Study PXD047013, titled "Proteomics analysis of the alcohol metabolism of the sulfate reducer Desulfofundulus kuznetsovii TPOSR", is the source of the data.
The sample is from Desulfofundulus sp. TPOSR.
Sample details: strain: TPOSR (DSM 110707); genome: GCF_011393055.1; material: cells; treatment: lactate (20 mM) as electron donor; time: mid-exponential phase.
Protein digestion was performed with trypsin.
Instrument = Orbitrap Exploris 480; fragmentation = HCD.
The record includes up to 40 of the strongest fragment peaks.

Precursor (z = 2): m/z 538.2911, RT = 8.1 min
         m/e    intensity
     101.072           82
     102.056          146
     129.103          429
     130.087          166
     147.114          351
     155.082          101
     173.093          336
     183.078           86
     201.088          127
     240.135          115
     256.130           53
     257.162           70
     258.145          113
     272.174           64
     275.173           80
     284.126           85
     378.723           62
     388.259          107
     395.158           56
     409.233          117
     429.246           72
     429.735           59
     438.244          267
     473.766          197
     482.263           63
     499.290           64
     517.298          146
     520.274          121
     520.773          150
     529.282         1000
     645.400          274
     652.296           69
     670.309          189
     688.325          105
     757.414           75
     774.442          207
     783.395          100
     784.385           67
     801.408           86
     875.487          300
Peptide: EATEKELQK
ID confidence: fairly high
Modified residues: none
Formula: C45H78N12O18
Cleavages seen: 8 of 8
Source protein: Uncharacterized protein involved in exopolysaccharide biosynthesis (SAMN02745219_03211, A0A1M6LQ02)
Residues: 194-202
Ions assigned:
101.072 immonium Q
102.056 a1
129.103 y1-H2O
130.087 y1-NH3
147.114 y1
173.093 a2
183.078 b2-H2O
201.088 b2
257.162 y2-H2O
258.145 y2-NH3
275.173 y2
284.126 b3-H2O
378.723 y6-H2O++
388.259 y3
429.246 y7-H2O++
429.735 y7-NH3++
438.244 y7++
473.766 y8++
499.290 y4-H2O
517.298 y4
529.282 precursor-H2O++
645.400 y5
670.309 b6-H2O
688.325 b6
757.414 y6-NH3
774.442 y6
783.395 b7-H2O
784.385 b7-NH3
801.408 b7
875.487 y7